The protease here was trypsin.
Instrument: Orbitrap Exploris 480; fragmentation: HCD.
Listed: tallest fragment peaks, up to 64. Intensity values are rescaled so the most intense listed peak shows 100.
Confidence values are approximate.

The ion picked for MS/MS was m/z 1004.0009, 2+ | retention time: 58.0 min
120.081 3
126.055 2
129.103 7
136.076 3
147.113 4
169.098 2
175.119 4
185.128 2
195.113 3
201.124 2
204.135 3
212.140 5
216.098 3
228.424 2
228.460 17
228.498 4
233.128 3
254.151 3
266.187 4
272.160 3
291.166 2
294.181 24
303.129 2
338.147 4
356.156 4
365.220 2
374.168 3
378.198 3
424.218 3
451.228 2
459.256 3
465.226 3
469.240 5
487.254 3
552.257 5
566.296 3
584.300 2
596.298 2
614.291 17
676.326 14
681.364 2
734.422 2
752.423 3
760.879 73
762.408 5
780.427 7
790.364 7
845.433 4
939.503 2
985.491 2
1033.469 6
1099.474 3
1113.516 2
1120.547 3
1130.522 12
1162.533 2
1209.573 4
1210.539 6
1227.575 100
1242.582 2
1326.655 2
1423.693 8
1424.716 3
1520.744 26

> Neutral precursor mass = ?
2005.987 Da, from (m/z − 1.00728) × 2.

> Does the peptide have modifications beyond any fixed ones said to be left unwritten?
No, none.

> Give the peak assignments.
{"129.103": "y1-H2O", "147.113": "y1", "185.128": "b2", "195.113": "internal PP", "201.124": "internal LS", "204.135": "y2", "216.098": "internal SAG", "254.151": "b3-H2O", "272.160": "b3", "291.166": "y3", "294.181": "internal PPV", "303.129": "internal SAGS", "378.198": "y4", "459.256": "a6", "465.226": "y5", "469.240": "b6-H2O", "487.254": "b6", "552.257": "internal PPGWN", "566.296": "b7-H2O", "584.300": "b7", "614.291": "y12^2", "676.326": "y7", "681.364": "b8", "760.879": "y15^2", "762.408": "b9-H2O", "780.427": "b9", "790.364": "y8", "1033.469": "y10", "1130.522": "y11", "1209.573": "y12-H2O", "1210.539": "y12-NH3", "1227.575": "y12", "1326.655": "y13", "1423.693": "y14", "1520.744": "y15"}

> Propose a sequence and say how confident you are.
ALSAGSPPVPPGWNPNSSSGK, high